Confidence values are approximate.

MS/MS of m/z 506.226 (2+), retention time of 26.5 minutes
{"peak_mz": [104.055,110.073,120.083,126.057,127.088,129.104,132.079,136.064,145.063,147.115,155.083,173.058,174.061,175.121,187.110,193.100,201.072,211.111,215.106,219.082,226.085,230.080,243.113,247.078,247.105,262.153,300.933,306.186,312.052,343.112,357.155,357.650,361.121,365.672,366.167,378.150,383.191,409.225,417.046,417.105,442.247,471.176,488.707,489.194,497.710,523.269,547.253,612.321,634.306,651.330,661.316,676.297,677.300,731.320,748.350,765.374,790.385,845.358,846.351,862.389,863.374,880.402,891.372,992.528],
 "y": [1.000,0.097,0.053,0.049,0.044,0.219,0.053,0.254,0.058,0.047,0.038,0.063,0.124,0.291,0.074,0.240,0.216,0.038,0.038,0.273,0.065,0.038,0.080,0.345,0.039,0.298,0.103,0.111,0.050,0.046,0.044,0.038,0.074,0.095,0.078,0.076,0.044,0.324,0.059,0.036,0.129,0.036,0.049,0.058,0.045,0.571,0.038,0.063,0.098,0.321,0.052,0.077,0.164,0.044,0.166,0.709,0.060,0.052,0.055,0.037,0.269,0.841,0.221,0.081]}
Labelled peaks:
104.055 → M immonium
120.083 → F immonium
175.121 → y1
219.082 → a2
230.080 → DN internal
243.113 → NQ internal
247.078 → b2
262.153 → y2
343.112 → b3-H2O
357.155 → NQN internal
361.121 → b3
383.191 → y6 2+
409.225 → y3
471.176 → b4-H2O
497.710 → p-NH3 2+
523.269 → y4
634.306 → y5-NH3
651.330 → y5
748.350 → y6-NH3
765.374 → y6
862.389 → y7-H2O
863.374 → y7-NH3
880.402 → y7
Best candidate: MDNQNFSR (99%)
Modifications: none
Explained intensity: 63%
Bonds covered: 7 of 7
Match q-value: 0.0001
Observed mass: 1010.437 Da
Residues the ladder does not order: none

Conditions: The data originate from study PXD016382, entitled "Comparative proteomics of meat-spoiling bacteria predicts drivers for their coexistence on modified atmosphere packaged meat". Experimental condition: material: bacterial cells; medium: meat simulation medium; time: exponential growth phase. Digestion protease: trypsin. Note that the data were acquired on Q Exactive HF-X with HCD fragmentation.